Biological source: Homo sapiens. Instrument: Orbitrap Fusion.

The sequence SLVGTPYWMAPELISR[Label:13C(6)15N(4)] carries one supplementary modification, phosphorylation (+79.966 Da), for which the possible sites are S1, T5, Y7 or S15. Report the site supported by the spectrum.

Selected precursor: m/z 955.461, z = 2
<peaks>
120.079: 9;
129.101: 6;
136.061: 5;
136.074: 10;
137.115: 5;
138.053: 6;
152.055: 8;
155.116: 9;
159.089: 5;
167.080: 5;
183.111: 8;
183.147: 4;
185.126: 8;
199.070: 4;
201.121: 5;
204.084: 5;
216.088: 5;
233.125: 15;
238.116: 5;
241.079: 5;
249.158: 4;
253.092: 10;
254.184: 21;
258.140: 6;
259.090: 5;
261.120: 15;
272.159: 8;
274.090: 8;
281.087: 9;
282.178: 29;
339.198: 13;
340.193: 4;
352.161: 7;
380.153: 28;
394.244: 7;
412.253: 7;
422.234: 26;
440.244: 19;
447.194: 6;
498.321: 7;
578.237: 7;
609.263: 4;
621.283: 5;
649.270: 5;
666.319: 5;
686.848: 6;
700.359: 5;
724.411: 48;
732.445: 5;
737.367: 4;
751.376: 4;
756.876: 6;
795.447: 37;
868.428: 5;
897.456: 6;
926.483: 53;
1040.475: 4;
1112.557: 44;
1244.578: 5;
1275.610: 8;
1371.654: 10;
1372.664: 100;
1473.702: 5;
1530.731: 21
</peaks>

The peptide is S[Phospho]LVGTPYWMAPELISR[Label:13C(6)15N(4)], with the modification on S1. S1, not T5, is consistent with b2 at 281.087, b3 at 380.153 and y13 at 1530.731. The ions b3 at 380.153, y11 at 1372.664 and y13 at 1530.731 fit S1 and not Y7. A fit to y6 at 724.411, y8 at 926.483 and y11 at 1372.664 is obtained with S1 and not with S15.

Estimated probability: 99%
Labelled peaks: 136.074 (Imm-Y); 159.089 (Imm-W); 183.111 (b2-H3PO4); 185.126 (y1); 201.121 (int IS); 233.125 (int PY-CO); 253.092 (a2); 258.140 (int VGT); 261.120 (int PY); 272.159 (y2); 281.087 (b2); 282.178 (b3-H3PO4); 339.198 (b4-H3PO4); 352.161 (a3); 380.153 (b3); 440.244 (b5-H3PO4); 447.194 (int PYW); 498.321 (y4); 578.237 (int PYWM); 649.270 (int PYWMA); 686.848 (y11++); 700.359 (b7-H3PO4); 724.411 (y6); 737.367 (y12++); 756.876 (y13-H2O++); 795.447 (y7); 926.483 (y8); 1112.557 (y9); 1275.610 (y10); 1372.664 (y11); 1473.702 (y12); 1530.731 (y13)